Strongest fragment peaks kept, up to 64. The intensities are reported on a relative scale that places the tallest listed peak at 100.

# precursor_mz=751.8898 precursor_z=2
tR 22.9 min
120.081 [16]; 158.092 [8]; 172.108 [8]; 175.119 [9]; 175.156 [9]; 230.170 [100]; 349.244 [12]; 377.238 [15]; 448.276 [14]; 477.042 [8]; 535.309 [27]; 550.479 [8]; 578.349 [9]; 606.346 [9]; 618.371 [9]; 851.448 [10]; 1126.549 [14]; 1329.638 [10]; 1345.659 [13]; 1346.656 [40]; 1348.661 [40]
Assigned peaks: y1 +R (175.12) | y12 (1126.55) | b1 +[+229.1629]-F (377.24) | b2 +A (448.28) | b3 +S (535.31) | b4 +A (606.35) | b7 +TGS (851.45) | y1-NH3 (158.09) | a1 (349.24) | a4 (578.35) | immonium F (120.08) | cleaved tag (230.17)
Rank 1: [+229.1629]-FASATGSTTFAGR
Reliability: high, 99%
Modified residues: a TMT 6/10/11-plex tag on the N-terminus
Formula: C63[13C]4H104N17[15N]O21
Monoisotopic mass: 1501.7728 Da
Error: -5.2 ppm
Matched intensity: 62%
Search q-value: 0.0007
From protein: Small ribosomal subunit protein uS2 (rpsa, Q803F6)
Residues: 90-102
Protein's organism: Danio rerio
Precursor neutral mass: 1501.765 Da
Residues whose order the peaks leave open: T5-S7, T8-G12

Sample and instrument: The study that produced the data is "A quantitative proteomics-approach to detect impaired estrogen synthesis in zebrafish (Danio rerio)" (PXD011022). Source organism: Danio rerio. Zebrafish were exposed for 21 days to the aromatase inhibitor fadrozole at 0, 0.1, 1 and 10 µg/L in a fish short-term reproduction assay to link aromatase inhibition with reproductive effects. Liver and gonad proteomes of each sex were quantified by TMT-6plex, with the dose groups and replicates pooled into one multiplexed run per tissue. Conditions of this sample: material: testis; time: 21 days exposure. The proteins underwent trypsin digestion. The mass spectrometer was Q Exactive.